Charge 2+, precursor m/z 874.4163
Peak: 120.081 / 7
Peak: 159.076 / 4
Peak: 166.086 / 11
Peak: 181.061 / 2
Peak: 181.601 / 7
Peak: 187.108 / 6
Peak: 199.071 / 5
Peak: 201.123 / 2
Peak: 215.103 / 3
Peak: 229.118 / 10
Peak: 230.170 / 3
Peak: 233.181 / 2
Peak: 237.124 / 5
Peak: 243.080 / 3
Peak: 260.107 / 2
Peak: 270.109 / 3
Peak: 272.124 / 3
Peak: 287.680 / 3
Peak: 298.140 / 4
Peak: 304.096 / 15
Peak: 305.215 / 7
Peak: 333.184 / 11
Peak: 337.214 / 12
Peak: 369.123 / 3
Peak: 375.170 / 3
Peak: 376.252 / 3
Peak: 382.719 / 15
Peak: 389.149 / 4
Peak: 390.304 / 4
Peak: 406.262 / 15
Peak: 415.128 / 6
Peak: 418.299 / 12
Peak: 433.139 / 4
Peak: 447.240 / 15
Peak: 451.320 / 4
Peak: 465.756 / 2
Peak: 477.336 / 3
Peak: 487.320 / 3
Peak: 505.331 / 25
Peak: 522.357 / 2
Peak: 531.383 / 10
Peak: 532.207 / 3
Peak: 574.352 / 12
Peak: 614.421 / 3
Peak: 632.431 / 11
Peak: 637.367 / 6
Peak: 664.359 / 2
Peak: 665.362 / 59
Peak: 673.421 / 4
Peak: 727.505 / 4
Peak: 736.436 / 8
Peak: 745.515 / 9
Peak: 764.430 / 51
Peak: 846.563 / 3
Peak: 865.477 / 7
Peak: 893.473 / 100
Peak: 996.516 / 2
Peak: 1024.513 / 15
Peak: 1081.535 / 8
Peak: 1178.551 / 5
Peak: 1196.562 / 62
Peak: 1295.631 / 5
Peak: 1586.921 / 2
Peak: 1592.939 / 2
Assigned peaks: y1 (166.09), y2 (237.12), b1 (406.26), b2 (505.33), b3 (665.36), b4 (764.43), b5 (893.47), b6 (1024.51), b7 (1081.54), b8 (1196.56), b9 (1295.63), b2-H2O (487.32), b8-H2O (1178.55), a2 (477.34), a3 (637.37), a4 (736.44), a5 (865.48), a6 (996.52), int SA (159.08), int DV-CO (187.11), int VE-CO (201.12), int DV (215.10), int VE (229.12), int VC[Carbamidomethyl] (260.11), int GDV (272.12), int MGD (304.10), int C[Carbamidomethyl]VE (389.15), int EMGD (433.14), immonium F (120.08), intact tag (305.22)
Best candidate: [TMTpro]-TVC[Carbamidomethyl]VEMGDVESAF
Assignment confidence: almost certain
Modifications: a TMTpro tag on the N-terminus and carbamidomethylation on C3
Elemental formula: C68[13C]7H119N15[15N]2O26S2
Cleavages seen: 11 of 12
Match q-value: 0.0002
Source protein: 4-trimethylaminobutyraldehyde dehydrogenase (Aldh9a1, Q9JLJ2)
Stretches of unproven order: E10-S11

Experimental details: Species of origin: Mus musculus. Recorded for this sample: multiplex: pooled TMTpro-16plex channels of mixed experimental conditions. The proteins had been digested by trypsin. Fragmentation by HCD; spectra measured on Orbitrap Eclipse.